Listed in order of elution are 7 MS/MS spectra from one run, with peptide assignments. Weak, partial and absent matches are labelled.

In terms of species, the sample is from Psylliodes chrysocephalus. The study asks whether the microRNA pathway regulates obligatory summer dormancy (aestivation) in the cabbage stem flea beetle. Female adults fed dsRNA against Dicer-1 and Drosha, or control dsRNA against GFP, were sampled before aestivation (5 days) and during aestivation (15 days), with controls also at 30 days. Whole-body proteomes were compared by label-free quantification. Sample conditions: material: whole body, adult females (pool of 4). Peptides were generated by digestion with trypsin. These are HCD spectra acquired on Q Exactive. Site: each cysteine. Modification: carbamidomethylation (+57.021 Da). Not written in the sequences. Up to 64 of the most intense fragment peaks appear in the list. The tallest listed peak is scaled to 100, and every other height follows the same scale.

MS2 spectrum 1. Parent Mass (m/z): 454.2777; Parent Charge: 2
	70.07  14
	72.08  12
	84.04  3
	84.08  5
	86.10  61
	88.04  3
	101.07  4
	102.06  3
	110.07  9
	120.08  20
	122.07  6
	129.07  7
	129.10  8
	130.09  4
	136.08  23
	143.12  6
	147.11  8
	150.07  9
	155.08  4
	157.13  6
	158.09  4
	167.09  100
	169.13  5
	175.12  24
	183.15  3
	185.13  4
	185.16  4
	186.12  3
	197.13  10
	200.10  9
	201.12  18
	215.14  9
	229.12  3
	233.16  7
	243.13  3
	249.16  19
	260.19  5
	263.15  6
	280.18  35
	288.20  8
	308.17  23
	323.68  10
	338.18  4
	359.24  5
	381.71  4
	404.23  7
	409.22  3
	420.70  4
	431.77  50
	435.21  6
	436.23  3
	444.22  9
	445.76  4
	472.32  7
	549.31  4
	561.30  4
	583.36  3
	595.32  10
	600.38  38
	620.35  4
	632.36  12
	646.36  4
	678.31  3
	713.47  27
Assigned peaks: y1 +R = 175.12; y2 +Y = 338.18; y4 +RT = 595.32; y1-NH3 = 158.09; parent-NH3^2+ = 445.76; immonium K-NH3 = 84.08; immonium L/I = 86.10; immonium Y = 136.08
Candidate: KALRTYR
Conf.: 0.25
Also possible: n/a
Measured neutral mass: 906.541 Da

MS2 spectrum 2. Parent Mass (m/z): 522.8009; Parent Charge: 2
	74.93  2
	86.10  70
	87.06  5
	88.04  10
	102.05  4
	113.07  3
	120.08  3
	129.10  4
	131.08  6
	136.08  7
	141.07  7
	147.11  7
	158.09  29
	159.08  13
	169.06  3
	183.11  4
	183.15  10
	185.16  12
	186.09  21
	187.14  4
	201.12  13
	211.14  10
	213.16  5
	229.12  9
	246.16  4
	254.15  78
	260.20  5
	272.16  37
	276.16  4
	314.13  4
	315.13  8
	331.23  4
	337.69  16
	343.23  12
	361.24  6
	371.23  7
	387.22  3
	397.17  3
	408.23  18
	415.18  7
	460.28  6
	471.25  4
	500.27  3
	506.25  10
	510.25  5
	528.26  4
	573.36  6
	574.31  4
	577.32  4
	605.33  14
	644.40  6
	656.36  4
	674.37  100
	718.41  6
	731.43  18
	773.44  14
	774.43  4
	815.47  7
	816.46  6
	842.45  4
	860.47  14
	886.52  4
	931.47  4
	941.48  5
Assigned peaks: y1 +K = 147.11; y3 +PV = 343.23; y7 = 773.44; y7^2+ = 387.22; y8 +I = 886.52; b2 +SA = 159.08; b3 +I = 272.16; y1-H2O = 129.10; b2-H2O = 141.07; b3-H2O = 254.15; a2 = 131.08; internal DTP = 314.13; internal TDTP = 415.18; immonium L/I = 86.10; immonium D = 88.04
Candidate: SAILTDTPVK
Conf.: 0.30
Also possible: n/a
Measured neutral mass: 1043.587 Da
Apparently also in the isolation window: NAESAIEALK, charge 2, m/z 523.28; its peaks: b2 = 186.09; y2 = 260.20; b3 = 315.13; y3 = 331.23; y4 = 460.28; y5 = 573.36; y6 = 644.40; y7 = 731.43; y8 = 860.47

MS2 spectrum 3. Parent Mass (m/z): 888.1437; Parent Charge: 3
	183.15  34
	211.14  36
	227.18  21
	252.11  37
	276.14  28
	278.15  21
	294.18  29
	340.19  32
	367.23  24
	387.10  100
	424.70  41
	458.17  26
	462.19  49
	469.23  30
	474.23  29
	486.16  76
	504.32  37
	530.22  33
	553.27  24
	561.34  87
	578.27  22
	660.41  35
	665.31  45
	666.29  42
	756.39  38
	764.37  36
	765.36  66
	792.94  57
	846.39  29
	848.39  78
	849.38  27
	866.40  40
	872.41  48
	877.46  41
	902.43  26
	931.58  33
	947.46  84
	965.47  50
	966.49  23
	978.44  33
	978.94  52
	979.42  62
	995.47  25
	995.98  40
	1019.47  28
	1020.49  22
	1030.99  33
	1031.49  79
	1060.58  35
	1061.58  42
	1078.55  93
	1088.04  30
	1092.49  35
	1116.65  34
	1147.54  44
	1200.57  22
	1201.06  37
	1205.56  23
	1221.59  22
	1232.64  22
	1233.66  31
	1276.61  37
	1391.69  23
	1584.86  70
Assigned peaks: none
Candidate: unidentified
Measured neutral mass: 2661.409 Da

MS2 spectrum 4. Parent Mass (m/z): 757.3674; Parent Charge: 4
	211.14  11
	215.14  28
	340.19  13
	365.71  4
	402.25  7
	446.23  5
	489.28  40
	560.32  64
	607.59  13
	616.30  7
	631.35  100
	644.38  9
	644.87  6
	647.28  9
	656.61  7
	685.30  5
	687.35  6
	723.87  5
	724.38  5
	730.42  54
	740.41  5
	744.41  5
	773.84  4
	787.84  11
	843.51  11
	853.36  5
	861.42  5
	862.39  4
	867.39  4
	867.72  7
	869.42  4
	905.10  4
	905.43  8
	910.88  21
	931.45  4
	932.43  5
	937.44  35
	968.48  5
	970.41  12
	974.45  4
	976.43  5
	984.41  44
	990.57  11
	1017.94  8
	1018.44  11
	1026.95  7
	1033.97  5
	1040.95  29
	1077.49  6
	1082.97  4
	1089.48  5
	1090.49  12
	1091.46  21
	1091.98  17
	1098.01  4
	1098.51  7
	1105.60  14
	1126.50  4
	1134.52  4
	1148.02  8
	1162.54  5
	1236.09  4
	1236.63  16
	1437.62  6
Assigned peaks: none
Candidate: unassigned
Measured neutral mass: 3025.440 Da

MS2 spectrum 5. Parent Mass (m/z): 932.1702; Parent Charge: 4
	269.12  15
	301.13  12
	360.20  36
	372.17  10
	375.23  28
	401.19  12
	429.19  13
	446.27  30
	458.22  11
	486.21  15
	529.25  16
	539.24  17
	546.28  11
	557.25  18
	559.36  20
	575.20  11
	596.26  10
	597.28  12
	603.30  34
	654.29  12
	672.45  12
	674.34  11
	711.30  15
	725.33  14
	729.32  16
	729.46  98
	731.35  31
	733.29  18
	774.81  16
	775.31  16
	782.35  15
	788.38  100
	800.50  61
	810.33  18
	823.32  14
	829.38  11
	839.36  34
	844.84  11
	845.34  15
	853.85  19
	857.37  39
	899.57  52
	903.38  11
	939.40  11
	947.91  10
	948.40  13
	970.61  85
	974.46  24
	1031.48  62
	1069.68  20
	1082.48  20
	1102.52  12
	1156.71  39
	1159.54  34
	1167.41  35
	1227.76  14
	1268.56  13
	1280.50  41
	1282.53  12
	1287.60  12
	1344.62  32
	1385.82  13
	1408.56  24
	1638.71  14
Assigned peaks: none
Candidate: unidentified
Measured neutral mass: 3724.652 Da

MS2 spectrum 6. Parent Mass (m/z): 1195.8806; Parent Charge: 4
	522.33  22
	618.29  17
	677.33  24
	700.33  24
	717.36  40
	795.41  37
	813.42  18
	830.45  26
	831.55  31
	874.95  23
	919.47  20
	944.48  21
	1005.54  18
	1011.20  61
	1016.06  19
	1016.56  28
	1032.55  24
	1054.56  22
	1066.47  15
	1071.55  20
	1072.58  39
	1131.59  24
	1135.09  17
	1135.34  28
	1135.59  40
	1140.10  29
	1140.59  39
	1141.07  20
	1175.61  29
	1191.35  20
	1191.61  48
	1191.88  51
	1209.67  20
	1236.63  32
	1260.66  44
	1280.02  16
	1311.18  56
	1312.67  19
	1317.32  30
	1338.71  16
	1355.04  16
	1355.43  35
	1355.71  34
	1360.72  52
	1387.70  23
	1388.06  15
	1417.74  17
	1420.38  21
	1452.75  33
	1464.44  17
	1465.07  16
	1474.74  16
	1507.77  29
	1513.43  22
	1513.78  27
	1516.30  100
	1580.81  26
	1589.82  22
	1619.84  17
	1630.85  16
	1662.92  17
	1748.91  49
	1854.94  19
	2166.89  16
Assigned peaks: none
Candidate: unassigned
Measured neutral mass: 4779.493 Da

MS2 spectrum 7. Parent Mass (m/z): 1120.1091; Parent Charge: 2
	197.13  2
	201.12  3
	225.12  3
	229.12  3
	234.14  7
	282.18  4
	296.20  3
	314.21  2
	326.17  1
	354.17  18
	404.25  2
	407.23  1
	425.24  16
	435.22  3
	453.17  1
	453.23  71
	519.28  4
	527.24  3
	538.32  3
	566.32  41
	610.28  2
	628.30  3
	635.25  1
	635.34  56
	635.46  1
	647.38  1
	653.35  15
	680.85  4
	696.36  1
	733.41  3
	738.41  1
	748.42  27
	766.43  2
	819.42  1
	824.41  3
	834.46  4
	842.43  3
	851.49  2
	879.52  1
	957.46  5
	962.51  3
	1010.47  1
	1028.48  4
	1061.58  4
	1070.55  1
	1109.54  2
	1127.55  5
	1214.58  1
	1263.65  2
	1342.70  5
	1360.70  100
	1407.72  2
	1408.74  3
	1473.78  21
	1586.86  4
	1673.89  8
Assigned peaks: none
Candidate: unidentified
Measured neutral mass: 2238.204 Da